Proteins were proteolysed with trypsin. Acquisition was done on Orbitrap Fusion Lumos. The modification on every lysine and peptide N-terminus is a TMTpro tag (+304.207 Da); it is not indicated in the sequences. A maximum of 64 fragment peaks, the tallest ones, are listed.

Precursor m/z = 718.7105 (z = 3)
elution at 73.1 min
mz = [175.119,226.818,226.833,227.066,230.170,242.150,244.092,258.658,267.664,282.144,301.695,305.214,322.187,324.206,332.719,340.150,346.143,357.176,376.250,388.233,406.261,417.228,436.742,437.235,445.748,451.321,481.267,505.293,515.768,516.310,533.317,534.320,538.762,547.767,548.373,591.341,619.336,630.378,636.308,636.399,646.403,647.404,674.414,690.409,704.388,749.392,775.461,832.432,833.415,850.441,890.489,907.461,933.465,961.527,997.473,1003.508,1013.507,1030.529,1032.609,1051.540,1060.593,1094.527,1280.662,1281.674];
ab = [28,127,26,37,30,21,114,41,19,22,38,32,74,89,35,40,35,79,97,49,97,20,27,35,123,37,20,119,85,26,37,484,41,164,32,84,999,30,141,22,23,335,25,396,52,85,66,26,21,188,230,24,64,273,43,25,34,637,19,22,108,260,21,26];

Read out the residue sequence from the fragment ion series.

Neutral mass 2153.110 Da (precursor m/z 718.7105, 3+).

The y-ion series, read from the C-terminus, with a start of 19.018 (water plus a proton):
y1 175.119: +156.101 = R
y2 322.187: +147.068 = F
y 636.308: +314.121 = tentatively Q + W, order unknown
y 749.392: +113.084 = L/I
y 850.441: +101.049 = T
y 997.473: +147.032 = M(+15.99)
y 1094.527: +97.054 = P
MH+ exceeds the last y ion by 1059.59, corresponding to a gap, not read here

b ladder as read from the N-terminus, with a proton (1.007) as the base:
b1 406.261: +405.254 = T with the terminal +304.21
b2 534.320: +128.059 = Q
b3 647.404: +113.084 = L/I
b4 775.461: +128.057 = Q
b5 890.489: +115.028 = D
b6 961.527: +71.038 = A
b7 1060.593: +99.066 = V

Putting the steps together: TQLQDAVPM[Oxidation]TL<gap 314.121>FR. This is not a full sequence. Leu and Ile weigh the same, so both are written L.

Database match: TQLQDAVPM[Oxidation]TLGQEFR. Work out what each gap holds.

GQE accounts for the 314.121 gap (calc. 314.123).
The whole peptide comes to 2153.111 Da, against 2153.110 measured.

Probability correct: 99%
Explained peaks: 1030.529 = y9-CH4SO+, 534.320 = b2+, 647.404 = b3+, 961.527 = b6+, 1094.527 = y9+, 890.489 = b5+, 850.441 = y7+, 547.767 = y9++, 636.308 = y5+, 244.092 = internal QD, 1060.593 = b7+, 406.261 = b1+, 749.392 = y6+, 515.768 = y9-CH4SO++, 357.176 = internal LQD, 322.187 = y2+, 775.461 = b4+, 997.473 = y8+, 538.762 = y9-H2O++, 346.143 = internal PM[Oxidation]T, 305.214 = tag ion, 630.378 = b3-NH3+, 175.119 = y1+, 832.432 = y7-H2O+, 516.310 = b2-H2O+, 242.150 = internal QL, 833.415 = y7-NH3+